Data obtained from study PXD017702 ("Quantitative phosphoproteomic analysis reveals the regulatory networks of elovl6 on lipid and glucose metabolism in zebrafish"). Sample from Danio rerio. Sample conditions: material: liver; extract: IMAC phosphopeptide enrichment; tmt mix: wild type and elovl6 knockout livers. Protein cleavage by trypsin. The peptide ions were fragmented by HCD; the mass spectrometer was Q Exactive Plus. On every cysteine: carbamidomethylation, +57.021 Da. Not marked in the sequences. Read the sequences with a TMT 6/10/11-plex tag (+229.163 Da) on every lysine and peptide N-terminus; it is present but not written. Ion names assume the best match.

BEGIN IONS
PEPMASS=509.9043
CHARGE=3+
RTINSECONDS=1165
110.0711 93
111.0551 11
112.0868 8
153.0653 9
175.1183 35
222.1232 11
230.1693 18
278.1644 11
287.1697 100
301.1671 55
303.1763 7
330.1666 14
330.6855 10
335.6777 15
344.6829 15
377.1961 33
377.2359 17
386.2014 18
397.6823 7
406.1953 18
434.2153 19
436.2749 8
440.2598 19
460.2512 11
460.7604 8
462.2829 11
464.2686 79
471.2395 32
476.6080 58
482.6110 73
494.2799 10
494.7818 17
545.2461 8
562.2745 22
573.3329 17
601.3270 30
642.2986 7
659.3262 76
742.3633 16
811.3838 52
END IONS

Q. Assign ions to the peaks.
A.
110.0711 → Imm-H
112.0868 → Imm-R-NH3
175.1183 → y1
230.1693 → tag ion
301.1671 → b3 2+
303.1763 → y2
330.1666 → y5 2+
335.6777 → b4-H2O 2+
344.6829 → b4 2+
377.2359 → b1
386.2014 → b5-H3PO4 2+
434.2153 → y3
436.2749 → a2
464.2686 → b2
545.2461 → y4-NH3
562.2745 → y4
573.3329 → a3
601.3270 → b3
642.2986 → y5-NH3
659.3262 → y5
742.3633 → y6-H3PO4

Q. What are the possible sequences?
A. FSHST(+79.97)PQMQR 90%; else FSHS(+79.97)TPQMQR 5%

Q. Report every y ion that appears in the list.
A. y1, y2, y3, y4 and y5.

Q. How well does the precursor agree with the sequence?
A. The m/z should be 509.9041 in theory, so the error is +0.4 ppm.